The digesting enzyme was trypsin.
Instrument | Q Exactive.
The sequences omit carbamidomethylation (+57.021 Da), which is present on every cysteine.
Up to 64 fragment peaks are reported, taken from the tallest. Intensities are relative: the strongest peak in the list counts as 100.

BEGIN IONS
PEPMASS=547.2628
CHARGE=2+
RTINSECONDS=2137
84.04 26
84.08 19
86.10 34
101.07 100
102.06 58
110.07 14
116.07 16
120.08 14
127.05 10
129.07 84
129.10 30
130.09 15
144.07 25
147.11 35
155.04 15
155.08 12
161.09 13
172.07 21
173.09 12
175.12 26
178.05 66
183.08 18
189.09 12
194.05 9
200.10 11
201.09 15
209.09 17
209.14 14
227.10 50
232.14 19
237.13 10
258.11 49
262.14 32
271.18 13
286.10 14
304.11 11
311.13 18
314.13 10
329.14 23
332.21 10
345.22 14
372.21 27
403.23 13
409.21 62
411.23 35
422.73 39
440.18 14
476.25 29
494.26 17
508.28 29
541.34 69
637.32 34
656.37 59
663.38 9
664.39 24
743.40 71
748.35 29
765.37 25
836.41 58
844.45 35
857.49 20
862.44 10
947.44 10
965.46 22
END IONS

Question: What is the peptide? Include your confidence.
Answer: GAEAQEVFDK, probability 99%

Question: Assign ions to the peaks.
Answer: 101.07 = a2; 129.07 = b2; 409.21 = y3; 836.41 = y7; 102.06 = immonium E; 258.11 = b3; 147.11 = y1; 637.32 = y5; 262.14 = y2; 129.10 = y1-H2O; 508.28 = y4; 748.35 = y6-NH3; 84.04 = immonium E-H2O; 765.37 = y6; 329.14 = b4; 965.46 = y8; 84.08 = immonium K-NH3; 311.13 = b4-H2O; 130.09 = y1-NH3; 120.08 = immonium F; 440.18 = b5-NH3; 947.44 = y8-H2O

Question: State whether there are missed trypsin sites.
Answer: No.

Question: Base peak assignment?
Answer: The ion observed at m/z 101.07 is a2. It represents the first 2 residues (GA), charge 1+, minus CO.